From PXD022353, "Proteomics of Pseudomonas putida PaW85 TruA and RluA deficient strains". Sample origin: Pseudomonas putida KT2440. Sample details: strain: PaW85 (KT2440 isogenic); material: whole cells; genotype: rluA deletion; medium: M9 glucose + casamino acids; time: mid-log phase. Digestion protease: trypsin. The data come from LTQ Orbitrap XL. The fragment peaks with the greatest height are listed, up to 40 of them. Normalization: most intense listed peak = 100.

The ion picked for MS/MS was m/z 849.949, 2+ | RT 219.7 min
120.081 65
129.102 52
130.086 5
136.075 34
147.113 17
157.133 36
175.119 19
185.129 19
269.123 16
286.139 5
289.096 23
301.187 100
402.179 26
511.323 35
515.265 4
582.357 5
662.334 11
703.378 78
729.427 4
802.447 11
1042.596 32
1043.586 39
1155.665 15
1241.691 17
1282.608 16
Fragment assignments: 120.081: F immonium | 129.102: y1-H2O+ | 130.086: y1-NH3+ | 147.113: y1+ | 157.133: internal-AL-CO | 185.129: internal-AL | 286.139: b3+ | 301.187: y3+ | 511.323: y5+ | 582.357: y6+ | 729.427: y7+ | 1042.596: y10+ | 1155.665: y11+
Ranked matches:
  LGDEEIEALFAPLPGK (prob. 99%)
Mods: none
Intensity explained: 57%
Backbone bonds with an ion: 8 of 15
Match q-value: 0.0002
From protein: Helicase SNF2/RAD54 family (PP_2146, Q88KZ3)
Position in protein: 1087-1102
Protein's organism: Pseudomonas putida
Measured neutral mass: 1697.883 Da